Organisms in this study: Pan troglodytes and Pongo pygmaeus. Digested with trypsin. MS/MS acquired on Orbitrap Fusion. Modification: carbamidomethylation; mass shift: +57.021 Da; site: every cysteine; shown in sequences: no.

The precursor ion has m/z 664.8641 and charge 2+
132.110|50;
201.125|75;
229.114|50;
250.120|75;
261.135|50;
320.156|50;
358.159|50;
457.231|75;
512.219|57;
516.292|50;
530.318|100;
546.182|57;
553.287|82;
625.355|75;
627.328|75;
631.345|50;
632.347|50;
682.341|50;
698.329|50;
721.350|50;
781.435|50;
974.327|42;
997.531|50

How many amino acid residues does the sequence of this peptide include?
The peptide is 13 residues long.

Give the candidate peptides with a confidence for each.
DLEVVAATPTSLL
Assignment confidence: very high
Other contenders: nothing close

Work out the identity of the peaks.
[(201.125, "a2"), (229.114, "b2"), (358.159, "b3"), (457.231, "b4"), (530.318, "y5"), (627.328, "b6"), (997.531, "b10")]

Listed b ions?
b2, b3, b4, b6 and b10.

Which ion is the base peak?
That peak, m/z 530.318, is y5: the last 5 residues (PTSLL), charge 1+.

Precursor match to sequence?
Theoretical m/z 664.8690; mass error -7.4 ppm.